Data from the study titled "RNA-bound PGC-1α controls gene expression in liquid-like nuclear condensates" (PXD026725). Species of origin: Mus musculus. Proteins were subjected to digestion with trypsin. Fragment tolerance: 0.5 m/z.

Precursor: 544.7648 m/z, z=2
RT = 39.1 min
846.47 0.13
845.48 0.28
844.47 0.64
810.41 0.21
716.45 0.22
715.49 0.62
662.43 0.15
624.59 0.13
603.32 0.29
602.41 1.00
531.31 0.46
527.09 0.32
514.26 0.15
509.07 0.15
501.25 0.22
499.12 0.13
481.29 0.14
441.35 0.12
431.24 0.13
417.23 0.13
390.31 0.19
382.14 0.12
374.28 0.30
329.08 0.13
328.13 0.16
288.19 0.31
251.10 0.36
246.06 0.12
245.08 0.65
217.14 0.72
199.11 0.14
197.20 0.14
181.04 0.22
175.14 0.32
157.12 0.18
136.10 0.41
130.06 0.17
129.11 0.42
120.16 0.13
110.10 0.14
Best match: DEELANELR
Confidence in the match: secure
Modifications: none; Molecular formula: C44H73N13O19; Theoretical neutral mass: 1087.5146 Da; Error: +0.4 ppm; Intensity explained: 57%; Bonds covered: 7 of 8; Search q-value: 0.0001; Source protein: Zinc fingers and homeoboxes protein 3 (Zhx3, Q8C0Q2); Order not fixed by the main ion series: D1-E2
Identified fragments:
- 602.41: y5
- 217.14: a2
- 245.08: b2
- 844.47: y7
- 715.49: y6
- 531.31: y4
- 175.14: y1
- 288.19: y2
- 374.28: b3
- 603.32: y5 M+1
- 845.48: y7 M+1
- 716.45: y6 M+1
- 157.12: y1-H2O
- 514.26: y4-NH3
- 417.23: y3